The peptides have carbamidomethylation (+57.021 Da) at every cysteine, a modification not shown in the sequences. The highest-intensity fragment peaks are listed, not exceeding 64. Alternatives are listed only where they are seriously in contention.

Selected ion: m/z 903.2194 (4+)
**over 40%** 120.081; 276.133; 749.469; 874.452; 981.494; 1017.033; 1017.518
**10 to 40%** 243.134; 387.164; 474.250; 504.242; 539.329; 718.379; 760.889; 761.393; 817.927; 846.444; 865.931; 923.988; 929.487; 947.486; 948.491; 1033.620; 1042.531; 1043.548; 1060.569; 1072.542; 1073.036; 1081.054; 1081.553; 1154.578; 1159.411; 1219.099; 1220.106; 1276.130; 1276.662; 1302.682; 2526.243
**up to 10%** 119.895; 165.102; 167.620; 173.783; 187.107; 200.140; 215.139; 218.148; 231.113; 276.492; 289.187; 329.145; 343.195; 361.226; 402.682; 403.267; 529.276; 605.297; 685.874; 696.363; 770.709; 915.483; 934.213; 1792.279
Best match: AGFLDTLQTLLEFQADVNIEDNEGNLPLHLAAK
Confidence in the match: confident
Mods: none
Formula: C161H253N41O53
Calculated monoisotopic mass: 3608.8362 Da
Error: +3.4 ppm
Source protein: Cyclin-dependent kinase 4 inhibitor C (CDKN2C, P42773)
Position in protein: 80-112
Taxon: Homo sapiens
Neutral mass: 3608.848 Da
Residues the ladder does not order: A1-F3, L4-D5, N18-I19, D21-E23, G24-L26, P27-L28, H29-L30, A32-K33
Annotated peaks:
- 120.081: F immonium
- 200.140: y2-H2O
- 215.139: int(TL)
- 218.148: y2
- 243.134: int(LE)
- 276.133: b3
- 289.187: y3
- 329.145: int(DVN)
- 343.195: int(TLQ)
- 504.242: b5
- 539.329: y5
- 605.297: b6
- 696.363: y13^2
- 718.379: b7
- 749.469: y7
- 760.889: y14^2
- 846.444: b8
- 865.931: y16-NH3^2
- 874.452: y16^2
- 915.483: y17-NH3^2
- 923.988: y17^2
- 929.487: b9-H2O
- 947.486: b9
- 981.494: y18^2
- 1017.033: y19^2
- 1033.620: y10
- 1043.548: b10-NH3
- 1060.569: b10
- 1072.542: y20-NH3^2
- 1073.036: y20-NH3^2 iso1
- 1081.054: y20^2
- 1154.578: y21^2
- 1219.099: y22^2
- 1302.682: b12

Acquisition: The sample under study is from Homo sapiens. Digestion was done with trypsin. The peptide ions were fragmented by HCD.